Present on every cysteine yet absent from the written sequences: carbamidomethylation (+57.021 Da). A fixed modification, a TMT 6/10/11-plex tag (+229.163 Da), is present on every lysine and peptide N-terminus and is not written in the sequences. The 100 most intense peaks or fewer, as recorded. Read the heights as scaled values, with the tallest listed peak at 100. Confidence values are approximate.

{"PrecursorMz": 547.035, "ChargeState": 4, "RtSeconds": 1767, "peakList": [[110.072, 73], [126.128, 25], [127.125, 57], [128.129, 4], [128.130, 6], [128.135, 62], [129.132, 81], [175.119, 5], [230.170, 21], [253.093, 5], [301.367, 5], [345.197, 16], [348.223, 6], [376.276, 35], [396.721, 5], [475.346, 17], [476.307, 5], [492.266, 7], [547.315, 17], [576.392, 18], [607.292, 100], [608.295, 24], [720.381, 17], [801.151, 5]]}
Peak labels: 376.276 y1 +K | 475.346 y2 +V | 576.392 y3 +T | 345.197 b1 +D | 492.266 b2 +F | 607.292 b3 +D | 720.381 b4 +I | 348.223 y4-H2O^2 | 253.093 internal HD | 110.072 imm. H | 230.170 whole tag | 126.128 reporter ion | 127.125 reporter ion | 128.129 reporter ion | 128.130 reporter ion | 128.135 reporter ion | 129.132 reporter ion | 608.295 b3 M+1
Ranking:
1. DFDIIDNHDGTHTVK (99%)
Formula: C90[13C]8H151N23[15N]2O31 | Theoretical neutral mass: 2184.1217 Da | Matched intensity: 93% | Bonds covered: 7 of 14 | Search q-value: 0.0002 | Protein: Filamin-A isoform X1 (flna, A0A8M3AYA1) | Observed mass: 2184.111 Da

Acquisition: The material is from Danio rerio. Conditions of this sample: material: testis; time: 21 days exposure. The digestion used trypsin. Instrument = Q Exactive.